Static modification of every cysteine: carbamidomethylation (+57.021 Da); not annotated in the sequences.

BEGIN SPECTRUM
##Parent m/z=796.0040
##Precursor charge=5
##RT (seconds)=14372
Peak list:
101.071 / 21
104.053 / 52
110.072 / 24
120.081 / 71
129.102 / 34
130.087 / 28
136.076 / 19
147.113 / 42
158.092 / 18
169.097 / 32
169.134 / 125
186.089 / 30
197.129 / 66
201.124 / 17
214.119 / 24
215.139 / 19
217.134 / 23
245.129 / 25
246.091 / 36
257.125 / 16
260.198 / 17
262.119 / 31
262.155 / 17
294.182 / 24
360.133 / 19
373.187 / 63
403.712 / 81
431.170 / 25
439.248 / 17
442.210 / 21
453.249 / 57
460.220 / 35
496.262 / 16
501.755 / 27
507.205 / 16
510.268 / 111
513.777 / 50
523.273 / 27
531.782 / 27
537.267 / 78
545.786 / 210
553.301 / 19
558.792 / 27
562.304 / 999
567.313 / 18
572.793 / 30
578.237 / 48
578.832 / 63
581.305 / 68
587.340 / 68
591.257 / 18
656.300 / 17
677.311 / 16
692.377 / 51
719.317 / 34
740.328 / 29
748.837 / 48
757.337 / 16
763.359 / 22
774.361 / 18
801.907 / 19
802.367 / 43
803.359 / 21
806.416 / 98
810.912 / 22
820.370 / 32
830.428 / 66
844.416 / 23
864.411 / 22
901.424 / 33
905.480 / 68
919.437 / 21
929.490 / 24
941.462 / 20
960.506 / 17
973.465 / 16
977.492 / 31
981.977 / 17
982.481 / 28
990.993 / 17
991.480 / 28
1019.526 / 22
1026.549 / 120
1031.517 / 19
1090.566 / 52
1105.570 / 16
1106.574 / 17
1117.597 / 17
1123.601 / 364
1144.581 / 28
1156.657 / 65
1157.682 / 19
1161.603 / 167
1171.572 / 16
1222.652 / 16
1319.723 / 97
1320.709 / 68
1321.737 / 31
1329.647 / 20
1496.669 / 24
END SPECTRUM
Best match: PLHSSGINVNAAPFQSMQTVFNMNAPVPPVNEPETLK
P(correct): 0.90
Elemental formula: C176H275N47O54S2
Calculated monoisotopic mass: 3974.9659 Da
Precursor mass error: +4.5 ppm
Explained intensity: 79%
Cleavages seen: 16 of 36
From protein: Caprin-1 (CAPRIN1, Q14444)
Observed mass: 3974.984 Da
Stretches of unproven order: P1-I7, P13-S16, M17-T19, V20-A25, P26-V27, N31-E32, P33-T35
Labelled peaks: imm(Q) = 101.071, imm(M) = 104.053, imm(H) = 110.072, imm(F) = 120.081, y1-18 = 129.102, y1-17 = 130.087, y1 = 147.113, internal NA-28 = 158.092, internal AP = 169.097, internal PV-28 = 169.134, internal NA = 186.089, internal PV = 197.129, internal TV = 201.124, internal NV = 214.119, internal TL = 215.139, internal PF-28 = 217.134, internal PF = 245.129, internal NM = 246.091, internal NAA = 257.125, y2 = 260.198, internal FN = 262.119, internal PVP = 294.182, internal NMN = 360.133, internal PFQ = 373.187, b8^2+ = 403.712, internal NMNA = 431.170, b9^2+ = 453.249, internal PFQS = 460.220, b10-17^2+ = 501.755, internal FNMN = 507.205, b10^2+ = 510.268, y9^2+ = 513.777, internal PPVNE = 537.267, b11^2+ = 545.786, y10-18^2+ = 553.301, y10^2+ = 562.304, b12-17^2+ = 572.793, b12^2+ = 581.305, y5 = 587.340, internal PFQSM = 591.257, b7 = 692.377, internal PFQSMQ = 719.317, b16-18^2+ = 801.907, b8 = 806.416, b16^2+ = 810.912, y7 = 830.428, b9 = 905.480, y8 = 929.490, b19-18^2+ = 981.977, b19-18^2+ iso1 = 982.481, b19^2+ = 990.993, b10 = 1019.526, y9 = 1026.549, b20-18^2+ = 1031.517, b11 = 1090.566, y10-17 = 1106.574, y10 = 1123.601, b12-17 = 1144.581, b12 = 1161.603, y12 = 1319.723

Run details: The sample material stems from Homo sapiens. The sample: material: cell line; strain: OVISE. For digestion, trypsin was used. Fragmentation was carried out by HCD.